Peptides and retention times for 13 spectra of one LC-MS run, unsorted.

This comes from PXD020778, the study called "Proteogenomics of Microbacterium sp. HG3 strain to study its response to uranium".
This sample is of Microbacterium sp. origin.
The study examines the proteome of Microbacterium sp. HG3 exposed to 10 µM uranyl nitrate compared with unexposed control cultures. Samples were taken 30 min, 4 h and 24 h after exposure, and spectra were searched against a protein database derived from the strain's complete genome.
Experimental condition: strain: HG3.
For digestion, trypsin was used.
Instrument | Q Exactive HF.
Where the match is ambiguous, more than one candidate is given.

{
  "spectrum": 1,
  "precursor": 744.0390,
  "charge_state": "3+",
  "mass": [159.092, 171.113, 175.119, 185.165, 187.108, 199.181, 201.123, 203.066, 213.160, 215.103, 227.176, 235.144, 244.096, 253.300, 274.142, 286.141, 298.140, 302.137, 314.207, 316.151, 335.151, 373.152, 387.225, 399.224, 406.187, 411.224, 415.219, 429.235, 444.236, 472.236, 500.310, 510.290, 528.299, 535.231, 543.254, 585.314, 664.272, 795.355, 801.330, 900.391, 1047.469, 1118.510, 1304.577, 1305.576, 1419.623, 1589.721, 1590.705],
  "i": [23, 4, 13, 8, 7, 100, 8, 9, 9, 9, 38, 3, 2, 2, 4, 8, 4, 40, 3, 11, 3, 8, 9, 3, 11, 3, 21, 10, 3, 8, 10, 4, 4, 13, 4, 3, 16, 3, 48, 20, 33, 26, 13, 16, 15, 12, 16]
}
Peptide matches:
- LLSDVIGLDWAFVHEEAC[+57.0215]R, probability 99%
Fragment assignments: 175.119 = y1, 335.151 = y2, 406.187 = y3, 535.231 = y4, 664.272 = y5, 801.330 = y6, 900.391 = y7, 1047.469 = y8, 1118.510 = y9, 1304.577 = y10, 1419.623 = y11, 1589.721 = y13, 795.355 = y13++, 227.176 = b2, 314.207 = b3, 429.235 = b4, 528.299 = b5, 411.224 = b4-H2O, 510.290 = b5-H2O, 199.181 = a2, 500.310 = a5, 171.113 = int(IG), 185.165 = int(VI-CO), 187.108 = int(DV-CO), 201.123 = int(LS), 203.066 = int(SD), 213.160 = int(VI), 215.103 = int(DV), 286.141 = int(GLD), 298.140 = int(LSD-H2O), 302.137 = int(SDV), 316.151 = int(LSD), 373.152 = int(DWA), 399.224 = int(IGLD), 415.219 = int(LSDV), 159.092 = imm(W), 1305.576 = y10 M+1
tR = 107.0 min

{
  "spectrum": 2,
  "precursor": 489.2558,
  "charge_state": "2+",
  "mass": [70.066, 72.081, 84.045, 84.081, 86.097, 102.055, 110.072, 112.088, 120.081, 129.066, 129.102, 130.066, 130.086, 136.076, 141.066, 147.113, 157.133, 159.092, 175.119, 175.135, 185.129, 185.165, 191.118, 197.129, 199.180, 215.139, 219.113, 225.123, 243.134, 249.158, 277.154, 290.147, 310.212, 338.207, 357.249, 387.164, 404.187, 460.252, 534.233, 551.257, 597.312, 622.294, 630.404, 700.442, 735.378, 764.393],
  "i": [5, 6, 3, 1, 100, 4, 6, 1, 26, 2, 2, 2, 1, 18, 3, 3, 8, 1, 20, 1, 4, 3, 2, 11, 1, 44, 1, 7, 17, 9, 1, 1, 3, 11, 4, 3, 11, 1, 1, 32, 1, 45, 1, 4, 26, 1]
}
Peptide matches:
- ELLAFNDR, probability 99%
Fragment assignments: 175.119 = y1, 290.147 = y2, 404.187 = y3, 551.257 = y4, 622.294 = y5, 735.378 = y6, 243.134 = b2, 387.164 = y3-NH3, 534.233 = y4-NH3, 225.123 = b2-H2O, 338.207 = b3-H2O, 102.055 = a1, 215.139 = a2, 157.133 = int(LA-CO), 185.129 = int(LA), 191.118 = int(AF-CO), 219.113 = int(AF), 84.045 = imm(E-H2O), 86.097 = imm(L/I), 112.088 = imm(R-NH3), 120.081 = imm(F)
tR = 52.1 min

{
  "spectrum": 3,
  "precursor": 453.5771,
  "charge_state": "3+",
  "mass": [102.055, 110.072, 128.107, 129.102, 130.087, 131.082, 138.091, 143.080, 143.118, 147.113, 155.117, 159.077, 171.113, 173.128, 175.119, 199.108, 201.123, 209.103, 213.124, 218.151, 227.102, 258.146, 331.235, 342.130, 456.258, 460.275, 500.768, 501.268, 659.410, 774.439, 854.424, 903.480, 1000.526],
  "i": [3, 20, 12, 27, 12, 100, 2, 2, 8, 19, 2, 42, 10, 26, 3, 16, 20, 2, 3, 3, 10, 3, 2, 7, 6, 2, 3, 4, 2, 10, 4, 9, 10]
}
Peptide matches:
- SAVTPEDAKELAK, probability 99%
Fragment assignments: 147.113 = y1, 218.151 = y2, 331.235 = y3, 460.275 = y4, 659.410 = y6, 774.439 = y7, 903.480 = y8, 1000.526 = y9, 500.768 = y9++, 159.077 = b2, 258.146 = b3, 129.102 = y1-H2O, 130.087 = y1-NH3, 201.123 = y2-NH3, 131.082 = a2, 143.118 = int(AV-CO), 171.113 = int(AV), 199.108 = int(TP), 227.102 = int(PE), 342.130 = int(PED), 102.055 = imm(E), 501.268 = y9++ M+1
tR = 21.0 min

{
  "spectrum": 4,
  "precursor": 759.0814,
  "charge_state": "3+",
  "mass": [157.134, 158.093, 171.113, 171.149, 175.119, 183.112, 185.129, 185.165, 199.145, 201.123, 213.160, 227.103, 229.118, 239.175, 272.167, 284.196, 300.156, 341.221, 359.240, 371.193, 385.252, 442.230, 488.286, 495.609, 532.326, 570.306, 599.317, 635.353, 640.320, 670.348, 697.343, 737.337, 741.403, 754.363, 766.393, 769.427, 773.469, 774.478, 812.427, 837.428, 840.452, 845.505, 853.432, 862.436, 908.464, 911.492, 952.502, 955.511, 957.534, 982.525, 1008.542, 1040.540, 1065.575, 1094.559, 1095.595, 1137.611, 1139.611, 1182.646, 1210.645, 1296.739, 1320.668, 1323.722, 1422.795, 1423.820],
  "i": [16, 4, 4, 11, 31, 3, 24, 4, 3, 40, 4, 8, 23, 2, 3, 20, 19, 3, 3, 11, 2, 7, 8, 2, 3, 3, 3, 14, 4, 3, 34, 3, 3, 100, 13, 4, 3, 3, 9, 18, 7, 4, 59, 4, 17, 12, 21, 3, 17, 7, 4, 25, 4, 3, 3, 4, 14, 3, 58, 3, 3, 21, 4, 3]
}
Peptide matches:
- DIAAAVDRVEVAIVVGGGNFFR, probability 99%
Fragment assignments: 175.119 = y1, 640.320 = y5, 697.343 = y6, 754.363 = y7, 853.432 = y8, 952.502 = y9, 1065.575 = y10, 229.118 = b2, 300.156 = b3, 371.193 = b4, 442.230 = b5, 812.427 = b8, 911.492 = b9, 1040.540 = b10, 1139.611 = b11, 570.306 = b11++, 1210.645 = b12, 1323.722 = b13, 1422.795 = b14, 158.093 = y1-NH3, 737.337 = y7-NH3, 201.123 = a2, 1182.646 = a12, 157.134 = int(IA-CO), 171.113 = int(AV), 171.149 = int(VV-CO), 185.129 = int(IA), 185.165 = int(IV-CO), 199.145 = int(VV), 213.160 = int(IV), 284.196 = int(VAI)
tR = 128.0 min

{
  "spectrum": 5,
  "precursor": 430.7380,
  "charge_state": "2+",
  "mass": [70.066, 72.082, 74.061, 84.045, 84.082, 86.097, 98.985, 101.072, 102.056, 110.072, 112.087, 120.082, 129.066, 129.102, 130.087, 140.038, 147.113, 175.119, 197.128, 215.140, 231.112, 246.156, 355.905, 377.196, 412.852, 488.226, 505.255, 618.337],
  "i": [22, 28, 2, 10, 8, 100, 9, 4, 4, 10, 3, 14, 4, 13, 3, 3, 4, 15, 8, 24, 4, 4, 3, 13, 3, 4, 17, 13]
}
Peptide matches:
- EIIQMAR, probability 99%
Fragment assignments: 175.119 = y1, 246.156 = y2, 377.196 = y3, 505.255 = y4, 618.337 = y5, 488.226 = y4-NH3, 102.056 = a1, 215.140 = a2, 84.045 = imm(E-H2O), 86.097 = imm(L/I), 101.072 = imm(Q), 112.087 = imm(R-NH3)
tR = 30.6 min

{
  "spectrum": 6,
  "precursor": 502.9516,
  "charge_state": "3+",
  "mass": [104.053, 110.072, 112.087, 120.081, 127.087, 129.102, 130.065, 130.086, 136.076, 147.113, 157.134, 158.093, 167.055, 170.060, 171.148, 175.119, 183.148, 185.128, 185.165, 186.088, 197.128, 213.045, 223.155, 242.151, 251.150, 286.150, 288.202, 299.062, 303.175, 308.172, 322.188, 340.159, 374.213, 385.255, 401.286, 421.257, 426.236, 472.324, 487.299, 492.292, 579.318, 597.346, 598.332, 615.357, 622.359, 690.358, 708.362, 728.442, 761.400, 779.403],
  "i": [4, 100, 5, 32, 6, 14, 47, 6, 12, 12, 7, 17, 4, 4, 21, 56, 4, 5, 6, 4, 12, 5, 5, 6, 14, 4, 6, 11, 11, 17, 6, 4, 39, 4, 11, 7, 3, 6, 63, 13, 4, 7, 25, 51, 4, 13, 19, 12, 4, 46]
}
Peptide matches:
- VAHLASEALQLAQR, probability 99%
Fragment assignments: 175.119 = y1, 303.175 = y2, 374.213 = y3, 487.299 = y4, 615.357 = y5, 728.442 = y6, 308.172 = b3, 421.257 = b4, 492.292 = b5, 579.318 = b6, 708.362 = b7, 779.403 = b8, 158.093 = y1-NH3, 286.150 = y2-NH3, 598.332 = y5-NH3, 690.358 = b7-H2O, 761.400 = b8-H2O, 157.134 = int(LA-CO), 185.128 = int(LA), 223.155 = int(HL-CO), 242.151 = int(LQ), 251.150 = int(HL), 322.188 = int(AHL), 110.072 = imm(H), 112.087 = imm(R-NH3)
tR = 51.2 min

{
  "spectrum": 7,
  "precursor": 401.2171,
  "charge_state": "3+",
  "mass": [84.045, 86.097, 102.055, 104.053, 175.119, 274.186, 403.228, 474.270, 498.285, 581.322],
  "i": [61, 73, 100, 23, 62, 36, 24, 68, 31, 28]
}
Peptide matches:
- MRPLTEAEVR, probability 99%
Fragment assignments: 175.119 = y1, 274.186 = y2, 403.228 = y3, 474.270 = y4, 498.285 = b4, 581.322 = b5-H2O, 84.045 = imm(E-H2O), 86.097 = imm(L/I), 102.055 = imm(E), 104.053 = imm(M)
tR = 21.1 min

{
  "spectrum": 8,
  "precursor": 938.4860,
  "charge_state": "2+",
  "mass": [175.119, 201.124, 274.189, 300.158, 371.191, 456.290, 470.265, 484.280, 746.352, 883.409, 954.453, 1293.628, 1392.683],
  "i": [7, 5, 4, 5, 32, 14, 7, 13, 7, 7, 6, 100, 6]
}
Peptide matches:
- AAIDLVPLEAHPMDEVR, probability 99%
Fragment assignments: 175.119 = y1, 274.189 = y2, 746.352 = y6, 883.409 = y7, 954.453 = y8, 1293.628 = y11, 1392.683 = y12, 371.191 = b4, 484.280 = b5, 300.158 = int(AID)
tR = 72.9 min

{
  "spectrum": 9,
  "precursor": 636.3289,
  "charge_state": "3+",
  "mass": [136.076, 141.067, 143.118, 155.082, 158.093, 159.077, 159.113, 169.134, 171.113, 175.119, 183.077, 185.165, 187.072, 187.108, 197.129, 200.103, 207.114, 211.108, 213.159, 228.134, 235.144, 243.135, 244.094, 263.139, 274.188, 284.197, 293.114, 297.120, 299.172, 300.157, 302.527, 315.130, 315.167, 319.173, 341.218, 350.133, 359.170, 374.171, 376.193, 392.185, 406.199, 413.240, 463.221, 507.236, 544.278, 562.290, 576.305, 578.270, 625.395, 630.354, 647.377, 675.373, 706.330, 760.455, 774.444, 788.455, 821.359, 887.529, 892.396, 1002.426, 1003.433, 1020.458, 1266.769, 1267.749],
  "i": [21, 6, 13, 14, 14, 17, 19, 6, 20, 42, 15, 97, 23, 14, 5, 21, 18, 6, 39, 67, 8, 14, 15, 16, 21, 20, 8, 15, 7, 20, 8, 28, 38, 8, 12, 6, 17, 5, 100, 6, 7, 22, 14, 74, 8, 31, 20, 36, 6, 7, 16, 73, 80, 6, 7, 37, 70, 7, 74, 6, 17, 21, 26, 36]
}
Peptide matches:
- LGLEYVIVQADAGAMGGSR, probability 99%
Fragment assignments: 175.119 = y1, 319.173 = y3, 376.193 = y4, 507.236 = y5, 578.270 = y6, 706.330 = y8, 821.359 = y9, 892.396 = y10, 1020.458 = y11, 171.113 = b2, 284.197 = b3, 413.240 = b4, 576.305 = b5, 675.373 = b6, 788.455 = b7, 887.529 = b8, 158.093 = y1-NH3, 359.170 = y4-NH3, 1003.433 = y11-NH3, 143.118 = a2, 647.377 = a6, 159.077 = int(AD-CO), 185.165 = int(VI-CO), 187.072 = int(AD), 200.103 = int(QA), 213.159 = int(VI), 228.134 = int(VQ), 235.144 = int(YV-CO), 243.135 = int(LE), 244.094 = int(DAG), 263.139 = int(YV), 293.114 = int(EY), 299.172 = int(VQA), 300.157 = int(GLE), 315.130 = int(QAD), 341.218 = int(IVQ), 374.171 = int(EYV-H2O), 392.185 = int(EYV), 406.199 = int(LEY), 463.221 = int(GLEY), 136.076 = imm(Y)
tR = 90.8 min

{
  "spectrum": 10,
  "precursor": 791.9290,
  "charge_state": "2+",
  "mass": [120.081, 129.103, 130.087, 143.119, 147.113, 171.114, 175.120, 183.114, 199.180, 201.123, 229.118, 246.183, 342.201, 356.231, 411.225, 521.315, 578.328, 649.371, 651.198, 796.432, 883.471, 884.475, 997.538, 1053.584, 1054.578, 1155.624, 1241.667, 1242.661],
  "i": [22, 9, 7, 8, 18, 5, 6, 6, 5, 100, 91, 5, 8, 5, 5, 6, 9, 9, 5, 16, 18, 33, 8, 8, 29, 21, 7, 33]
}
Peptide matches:
- DLLSTGLSFAGFQVK, probability 99%
Fragment assignments: 147.113 = y1, 246.183 = y2, 521.315 = y4, 578.328 = y5, 649.371 = y6, 796.432 = y7, 883.471 = y8, 1053.584 = y10, 1241.667 = y12, 229.118 = b2, 342.201 = b3, 129.103 = y1-H2O, 130.087 = y1-NH3, 356.231 = y3-H2O, 411.225 = b4-H2O, 201.123 = a2, 143.119 = int(GL-CO), 171.114 = int(GL), 120.081 = imm(F)
tR = 117.9 min

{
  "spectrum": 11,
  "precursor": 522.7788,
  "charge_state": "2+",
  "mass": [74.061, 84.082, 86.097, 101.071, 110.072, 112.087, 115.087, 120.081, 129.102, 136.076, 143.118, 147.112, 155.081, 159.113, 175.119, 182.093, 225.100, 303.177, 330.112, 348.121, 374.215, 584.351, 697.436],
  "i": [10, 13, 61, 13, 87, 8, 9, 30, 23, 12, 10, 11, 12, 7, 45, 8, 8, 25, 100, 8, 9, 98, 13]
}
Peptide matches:
- EAM[+15.9949]LPIAQR, probability 99%
Fragment assignments: 175.119 = y1, 303.177 = y2, 374.215 = y3, 584.351 = y5, 697.436 = y6, 348.121 = b3, 330.112 = b3-H2O, 86.097 = imm(L/I), 101.071 = imm(Q), 112.087 = imm(R-NH3)
tR = 30.4 min

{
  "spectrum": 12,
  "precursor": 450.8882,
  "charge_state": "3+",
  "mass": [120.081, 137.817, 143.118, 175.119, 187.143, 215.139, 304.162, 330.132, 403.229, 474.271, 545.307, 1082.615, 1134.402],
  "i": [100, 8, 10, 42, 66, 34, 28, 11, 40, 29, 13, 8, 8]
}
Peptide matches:
- TLVDDFDAAVER, probability 99%
Fragment assignments: 175.119 = y1, 304.162 = y2, 403.229 = y3, 474.271 = y4, 545.307 = y5, 215.139 = b2, 187.143 = a2, 330.132 = int(VDD), 120.081 = imm(F)
tR = 79.2 min

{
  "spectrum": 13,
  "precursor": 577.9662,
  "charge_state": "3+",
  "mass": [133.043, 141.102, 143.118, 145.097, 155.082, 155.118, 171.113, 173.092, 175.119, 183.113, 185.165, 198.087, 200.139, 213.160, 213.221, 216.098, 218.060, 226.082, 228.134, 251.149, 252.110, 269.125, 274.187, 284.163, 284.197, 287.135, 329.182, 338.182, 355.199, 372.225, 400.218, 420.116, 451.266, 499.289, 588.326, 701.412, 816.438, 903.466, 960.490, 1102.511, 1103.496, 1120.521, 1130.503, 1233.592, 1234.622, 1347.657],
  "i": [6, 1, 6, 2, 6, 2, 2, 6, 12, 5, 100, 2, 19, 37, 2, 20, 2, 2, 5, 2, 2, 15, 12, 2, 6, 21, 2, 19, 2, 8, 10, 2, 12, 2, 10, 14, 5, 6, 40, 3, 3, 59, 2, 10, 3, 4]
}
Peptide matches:
- IVATNIC[+57.0215]GSDLHIYR, probability 99%
Fragment assignments: 175.119 = y1, 338.182 = y2, 451.266 = y3, 588.326 = y4, 701.412 = y5, 816.438 = y6, 903.466 = y7, 960.490 = y8, 1120.521 = y9, 1233.592 = y10, 1347.657 = y11, 213.160 = b2, 284.197 = b3, 499.289 = b5, 1102.511 = y9-H2O, 1103.496 = y9-NH3, 185.165 = a2, 143.118 = int(VA-CO), 145.097 = int(AT-CO), 155.082 = int(AT-H2O), 171.113 = int(VA), 173.092 = int(AT), 198.087 = int(TN-H2O), 200.139 = int(NI-CO), 216.098 = int(TN), 218.060 = int(C[+57.0215]G), 228.134 = int(NI), 251.149 = int(LH), 269.125 = int(ATN-H2O), 287.135 = int(ATN), 329.182 = int(TNI), 400.218 = int(ATNI), 420.116 = int(C[+57.0215]GSD), 133.043 = imm(C(cam))
tR = 51.3 min